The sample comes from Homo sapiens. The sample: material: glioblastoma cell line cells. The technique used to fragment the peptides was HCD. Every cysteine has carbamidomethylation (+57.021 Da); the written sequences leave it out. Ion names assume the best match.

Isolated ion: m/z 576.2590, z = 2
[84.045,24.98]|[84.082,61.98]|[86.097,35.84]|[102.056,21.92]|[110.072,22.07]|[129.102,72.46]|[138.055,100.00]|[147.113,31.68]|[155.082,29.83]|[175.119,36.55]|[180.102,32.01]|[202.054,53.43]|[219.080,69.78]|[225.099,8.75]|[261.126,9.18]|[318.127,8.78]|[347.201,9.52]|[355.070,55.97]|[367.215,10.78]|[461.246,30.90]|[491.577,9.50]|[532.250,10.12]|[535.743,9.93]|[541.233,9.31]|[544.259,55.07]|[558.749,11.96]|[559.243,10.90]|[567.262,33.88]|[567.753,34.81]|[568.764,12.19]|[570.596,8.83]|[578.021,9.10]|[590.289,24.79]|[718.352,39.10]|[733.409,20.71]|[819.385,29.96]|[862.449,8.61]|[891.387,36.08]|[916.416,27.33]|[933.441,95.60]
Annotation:
mz,ion
175.119,y1+
347.201,y3+
461.246,y4+
590.289,y5+
718.352,y6+
819.385,y7+
933.441,y8+
219.080,b2+
916.416,y8-NH3+
155.082,b2-CH4SO+
544.259,p-CH4SO++
567.262,p-H2O++
567.753,p-NH3++
84.045,E-H2O immonium
102.056,E immonium
Peptide: AM[Oxidation]NTQENATR
How sure: 99%
Alternative assignments: n/a
PTMs: oxidation on M2
Calculated monoisotopic mass: 1150.5037 Da
Explained intensity: 46%
Bonds covered: 7 of 9
From protein: ATP-binding cassette sub-family B member 6 (ABCB6, Q9NP58)
Location: 441-450
Organism: Homo sapiens
Measured neutral mass: 1150.503 Da